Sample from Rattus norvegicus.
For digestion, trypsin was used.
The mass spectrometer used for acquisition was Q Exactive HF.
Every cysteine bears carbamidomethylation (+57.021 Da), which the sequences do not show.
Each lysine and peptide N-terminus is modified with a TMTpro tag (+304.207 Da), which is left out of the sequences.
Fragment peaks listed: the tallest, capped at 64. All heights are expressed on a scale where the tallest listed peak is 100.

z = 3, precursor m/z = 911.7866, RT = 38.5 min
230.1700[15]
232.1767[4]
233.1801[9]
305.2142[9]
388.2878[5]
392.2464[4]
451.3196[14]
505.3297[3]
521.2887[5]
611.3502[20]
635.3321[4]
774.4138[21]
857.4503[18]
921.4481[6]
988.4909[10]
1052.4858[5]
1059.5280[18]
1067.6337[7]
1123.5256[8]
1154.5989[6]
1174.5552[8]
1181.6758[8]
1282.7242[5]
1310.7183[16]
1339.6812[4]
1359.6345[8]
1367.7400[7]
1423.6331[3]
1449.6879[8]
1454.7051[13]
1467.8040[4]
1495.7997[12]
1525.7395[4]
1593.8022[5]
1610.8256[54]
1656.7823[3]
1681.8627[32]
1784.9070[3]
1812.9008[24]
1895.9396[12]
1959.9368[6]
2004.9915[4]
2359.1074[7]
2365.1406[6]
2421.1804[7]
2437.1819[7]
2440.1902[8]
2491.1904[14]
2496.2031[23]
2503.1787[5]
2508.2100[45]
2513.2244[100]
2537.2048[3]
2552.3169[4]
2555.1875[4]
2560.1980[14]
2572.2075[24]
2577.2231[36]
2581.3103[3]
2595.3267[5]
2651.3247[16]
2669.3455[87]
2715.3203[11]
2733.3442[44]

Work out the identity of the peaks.
451.3196 -> y1 +K; 611.3502 -> y2 +C; 774.4138 -> y3 +Y; 921.4481 -> y4 +M[Oxidation]; 1052.4858 -> y5 +M; 1123.5256 -> y6 +A; 1423.6331 -> y9 +GQD; 392.2464 -> b1 +S; 521.2887 -> b2 +E; 635.3321 -> b3 +N; 1067.6337 -> b4 +K; 1181.6758 -> b5 +N; 1310.7183 -> b6 +E; 1367.7400 -> b7 +G; 1495.7997 -> b8 +Q; 1610.8256 -> b9 +D; 1681.8627 -> b10 +A; 1812.9008 -> b11 +M; 1959.9368 -> b12 +M[Oxidation]; 857.4503 -> y4-CH4SO; 988.4909 -> y5-CH4SO; 1059.5280 -> y6-CH4SO; 1174.5552 -> y7-CH4SO; 1359.6345 -> y9-CH4SO; 1593.8022 -> b9-NH3; 1895.9396 -> b12-CH4SO; 1282.7242 -> a6; 1467.8040 -> a8; 1784.9070 -> a11; 2733.3442 -> p; 305.2142 -> intact tag

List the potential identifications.
SENKNEGQDAMM[Oxidation]YCK (prob. 0.99)

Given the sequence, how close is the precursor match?
A theoretical m/z of 911.7869 puts the error at -0.4 ppm.

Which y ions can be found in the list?
y1, y2, y3, y4, y5, y6 and y9.

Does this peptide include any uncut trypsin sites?
Missed after K4; count 1.